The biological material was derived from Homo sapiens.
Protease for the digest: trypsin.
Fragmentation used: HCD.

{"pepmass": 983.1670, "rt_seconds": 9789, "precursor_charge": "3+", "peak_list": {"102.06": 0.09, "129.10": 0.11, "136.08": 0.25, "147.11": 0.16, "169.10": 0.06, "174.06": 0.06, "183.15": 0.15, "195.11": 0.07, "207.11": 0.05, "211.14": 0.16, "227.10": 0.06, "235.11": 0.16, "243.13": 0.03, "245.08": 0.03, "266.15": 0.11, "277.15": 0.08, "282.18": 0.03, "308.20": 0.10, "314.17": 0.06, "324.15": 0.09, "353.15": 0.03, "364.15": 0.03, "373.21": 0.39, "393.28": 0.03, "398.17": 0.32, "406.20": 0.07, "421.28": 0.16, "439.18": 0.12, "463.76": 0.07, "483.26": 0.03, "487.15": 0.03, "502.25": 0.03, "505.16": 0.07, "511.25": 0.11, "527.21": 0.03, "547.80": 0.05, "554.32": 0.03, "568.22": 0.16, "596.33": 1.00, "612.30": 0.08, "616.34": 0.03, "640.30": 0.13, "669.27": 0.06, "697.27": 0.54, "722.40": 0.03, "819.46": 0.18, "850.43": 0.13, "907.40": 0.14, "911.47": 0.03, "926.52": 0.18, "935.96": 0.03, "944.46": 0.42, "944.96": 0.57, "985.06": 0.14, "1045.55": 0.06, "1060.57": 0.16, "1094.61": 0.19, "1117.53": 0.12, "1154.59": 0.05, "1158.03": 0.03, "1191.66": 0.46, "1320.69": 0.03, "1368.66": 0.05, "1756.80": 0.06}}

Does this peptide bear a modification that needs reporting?
No, none.

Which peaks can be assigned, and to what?
y1 +K (147.11), y3 +PE (373.21), y4 +E (502.25), y8 (926.52), y8(2+) (463.76), y10 +PA (1094.61), y10(2+) (547.80), y11 +P (1191.66), y11(2+) (596.33), y17(2+) (944.46), y21(2+) (1154.59), b2 +AY (235.11), b3 +Y (398.17), b4 +L (511.25), b5 +E (640.30), b7 +PL (850.43), b9 +PL (1060.57), y1-18 (129.10), a2 (207.11), a4 (483.26), a5 (612.30), internal PA (169.10), internal PL-28 (183.15), internal PP (195.11), internal PL (211.14), internal EP (227.10), internal LE (243.13), internal ED (245.08), internal PPA (266.15), internal YL (277.15), internal PLP (308.20), internal PPE (324.15), internal YLE (406.20), internal PLPL (421.28), internal PPED (439.18), internal PTLLE (554.32), internal PPEDE (568.22), internal PPEDEE (697.27), immonium E (102.06), immonium Y (136.08), y17(2+) M+1 (944.96)

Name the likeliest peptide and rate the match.
AYYLEPLPLPPEDEEPPAPTLLEPEK
How sure: 0.99

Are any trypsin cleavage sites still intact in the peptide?
Missed sites: 0.

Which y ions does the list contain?
y1, y3, y4, y8, y10, y11, y17 and y21.

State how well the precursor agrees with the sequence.
Theory gives m/z 983.1670; the error is then +0.1 ppm.